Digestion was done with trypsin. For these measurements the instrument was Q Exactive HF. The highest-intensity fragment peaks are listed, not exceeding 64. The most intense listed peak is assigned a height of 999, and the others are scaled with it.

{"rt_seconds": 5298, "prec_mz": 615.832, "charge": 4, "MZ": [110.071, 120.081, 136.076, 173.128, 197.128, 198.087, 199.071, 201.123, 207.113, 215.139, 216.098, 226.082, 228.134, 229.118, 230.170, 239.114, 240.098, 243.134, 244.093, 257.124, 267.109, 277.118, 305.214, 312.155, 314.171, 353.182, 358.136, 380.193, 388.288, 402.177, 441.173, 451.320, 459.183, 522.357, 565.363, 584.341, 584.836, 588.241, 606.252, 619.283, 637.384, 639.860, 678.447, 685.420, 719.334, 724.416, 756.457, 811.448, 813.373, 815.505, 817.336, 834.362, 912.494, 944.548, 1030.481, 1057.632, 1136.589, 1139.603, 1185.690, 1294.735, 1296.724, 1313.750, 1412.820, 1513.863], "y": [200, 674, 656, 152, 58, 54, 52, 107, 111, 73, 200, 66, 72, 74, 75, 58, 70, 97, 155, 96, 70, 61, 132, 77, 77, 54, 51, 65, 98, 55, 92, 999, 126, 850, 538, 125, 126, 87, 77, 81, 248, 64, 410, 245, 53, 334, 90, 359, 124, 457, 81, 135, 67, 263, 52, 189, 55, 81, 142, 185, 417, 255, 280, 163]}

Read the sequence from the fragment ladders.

The precursor has m/z 615.832 and charge 4+, which gives a neutral mass of 2459.299 Da.

Beginning at water plus a proton (19.018), read the y ions from the C-terminus:
y1 451.320: +432.302 = K(+304.21)
y2 565.363: +114.043 = N
y3 678.447: +113.084 = L/I
y4 815.505: +137.058 = H
y5 944.548: +129.043 = E
y6 1057.632: +113.084 = L/I
y7 1185.690: +128.058 = Q
y8 1313.750: +128.060 = Q
y9 1412.820: +99.070 = V
y10 1513.863: +101.043 = T
Last y ion to whole peptide (MH+): 946.44 = residues not identified by this step

b series, read from the N-terminus, starting from a proton (1.007):
b2 244.093: +243.086 = a gap that could be D + Q, or E + N, or G + W
b3 358.136: +114.043 = N
b4 459.183: +101.047 = T
b5 606.252: +147.069 = F
b6 719.334: +113.082 = L/I
b7 834.362: +115.028 = D

Given the precursor mass, the b ion at 834.362 and the y ion at 1513.863 break bonds that are 113.09 apart: L/I

That gives {243.086}NTFLDLTVQQLEHLNK[+304.2071]; these steps do not settle the rest. Read L as L or I.

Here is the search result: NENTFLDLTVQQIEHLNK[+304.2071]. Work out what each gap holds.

Gap 243.086 -> NE (243.086)
The peptide's calculated mass is 2459.298 Da.

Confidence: firm
Identified fragments: 110.071 = imm. H | 120.081 = imm. F | 173.128 = TV-CO internal | 197.128 = LT-H2O internal | 201.123 = TV internal | 215.139 = LT internal | 216.098 = a2 | 226.082 = b2-H2O | 228.134 = VQ internal | 229.118 = LD internal | 239.114 = EH-CO internal | 243.134 = IE internal | 244.093 = b2 | 257.124 = QQ internal | 267.109 = EH internal | 305.214 = cleaved tag | 358.136 = b3 | 380.193 = IEH internal | 441.173 = b4-H2O | 451.320 = y1 | 459.183 = b4 | 565.363 = y2 | 584.341 = y7-H2O++ | 584.836 = y7-NH3++ | 588.241 = b5-H2O | 606.252 = b5 | 678.447 = y3 | 719.334 = b6 | 815.505 = y4 | 817.336 = b7-NH3 | 834.362 = b7 | 944.548 = y5 | 1030.481 = b9-H2O | 1057.632 = y6 | 1185.690 = y7 | 1296.724 = y8-NH3 | 1313.750 = y8 | 1412.820 = y9 | 1513.863 = y10